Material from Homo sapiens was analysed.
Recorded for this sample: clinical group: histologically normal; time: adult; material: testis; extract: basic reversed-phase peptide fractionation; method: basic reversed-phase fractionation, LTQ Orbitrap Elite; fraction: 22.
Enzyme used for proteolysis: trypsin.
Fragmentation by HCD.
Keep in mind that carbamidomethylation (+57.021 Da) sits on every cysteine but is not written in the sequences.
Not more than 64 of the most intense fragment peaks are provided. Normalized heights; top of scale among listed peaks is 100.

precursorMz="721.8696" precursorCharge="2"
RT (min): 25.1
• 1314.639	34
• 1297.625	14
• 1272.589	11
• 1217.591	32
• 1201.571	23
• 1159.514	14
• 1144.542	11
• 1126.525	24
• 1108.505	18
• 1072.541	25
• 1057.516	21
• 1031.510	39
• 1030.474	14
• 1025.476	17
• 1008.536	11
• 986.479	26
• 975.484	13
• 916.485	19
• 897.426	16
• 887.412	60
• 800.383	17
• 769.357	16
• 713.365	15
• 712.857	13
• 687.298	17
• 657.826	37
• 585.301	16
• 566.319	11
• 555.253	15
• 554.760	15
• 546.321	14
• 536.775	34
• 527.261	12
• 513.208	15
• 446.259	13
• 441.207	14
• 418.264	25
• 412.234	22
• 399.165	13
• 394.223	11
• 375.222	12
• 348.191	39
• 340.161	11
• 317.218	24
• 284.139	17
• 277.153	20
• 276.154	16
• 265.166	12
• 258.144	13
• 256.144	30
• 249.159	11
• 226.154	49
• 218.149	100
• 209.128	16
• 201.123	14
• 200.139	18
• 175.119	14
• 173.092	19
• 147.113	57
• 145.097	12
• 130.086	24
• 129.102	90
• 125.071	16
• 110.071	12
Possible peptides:
* KPWDNQQQTVAK (prob. 0.99)
Mods: none
Elemental formula: C63H99N19O20
Calculated monoisotopic mass: 1441.7314 Da
Explained intensity: 60%
From protein: Maestro heat-like repeat-containing protein family member 7 (MROH7, Q68CQ1)
Organism: Homo sapiens
Neutral mass: 1441.725 Da
Identified fragments:
m/z 147.113: y1
m/z 218.149: y2
m/z 317.218: y3
m/z 418.264: y4
m/z 546.321: y5
m/z 916.485: y8
m/z 1031.510: y9
m/z 1217.591: y10
m/z 1314.639: y11
m/z 657.826: y11²⁺
m/z 226.154: b2
m/z 412.234: b3
m/z 527.261: b4
m/z 769.357: b6
m/z 897.426: b7
m/z 1025.476: b8
m/z 1126.525: b9
m/z 129.102: y1-H2O
m/z 130.086: y1-NH3
m/z 200.139: y2-H2O
m/z 201.123: y2-NH3
m/z 1297.625: y11-NH3
m/z 209.128: b2-NH3
m/z 394.223: b3-H2O
m/z 1108.505: b9-H2O
m/z 554.760: b9-H2O²⁺
m/z 555.253: b9-NH3²⁺
m/z 713.365: precursor-NH3²⁺
m/z 256.144: internal PW-CO
m/z 284.139: internal PW
m/z 399.165: internal PWD
m/z 513.208: internal PWDN